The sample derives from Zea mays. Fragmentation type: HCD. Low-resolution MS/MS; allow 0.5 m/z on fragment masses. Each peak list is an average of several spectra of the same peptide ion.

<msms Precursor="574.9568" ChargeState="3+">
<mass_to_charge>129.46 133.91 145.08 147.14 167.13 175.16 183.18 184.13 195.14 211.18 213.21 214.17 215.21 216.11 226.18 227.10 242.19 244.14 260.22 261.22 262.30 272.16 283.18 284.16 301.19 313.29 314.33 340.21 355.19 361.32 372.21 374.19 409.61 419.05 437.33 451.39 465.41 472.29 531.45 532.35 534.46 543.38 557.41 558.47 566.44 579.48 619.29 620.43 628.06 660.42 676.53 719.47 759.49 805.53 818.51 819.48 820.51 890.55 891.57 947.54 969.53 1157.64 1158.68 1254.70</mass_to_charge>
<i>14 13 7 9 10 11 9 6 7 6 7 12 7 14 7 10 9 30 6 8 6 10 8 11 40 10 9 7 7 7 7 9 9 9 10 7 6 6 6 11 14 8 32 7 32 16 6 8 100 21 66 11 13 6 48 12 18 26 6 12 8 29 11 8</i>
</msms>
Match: DQGAPPPIEPTGGPHPR
Assignment confidence: 99%
PTMs: none | Chemical formula: C75H115N23O24 | Monoisotopic mass: 1721.8485 Da | Explained intensity: 59% | Residues whose order the peaks leave open: D1-Q2, P7-I8, G12-H15
Peaks accounted for: 175.16: y1; 272.16: y2; 620.43: y6; 361.32: y7++; 818.51: y8; 409.61: y8++; 947.54: y9; 1157.64: y11; 579.48: y11++; 1254.70: y12; 628.06: y12++; 419.05: y12+++; 676.53: y13++; 244.14: b2; 301.19: b3; 372.21: b4; 566.44: b6; 465.41: y9-H2O++; 226.18: b2-H2O; 227.10: b2-NH3; 283.18: b3-H2O; 284.16: b3-NH3; 355.19: b4-NH3; 543.38: b11-H2O++; 216.11: a2; 819.48: y8 iso1; 1158.68: y11 iso1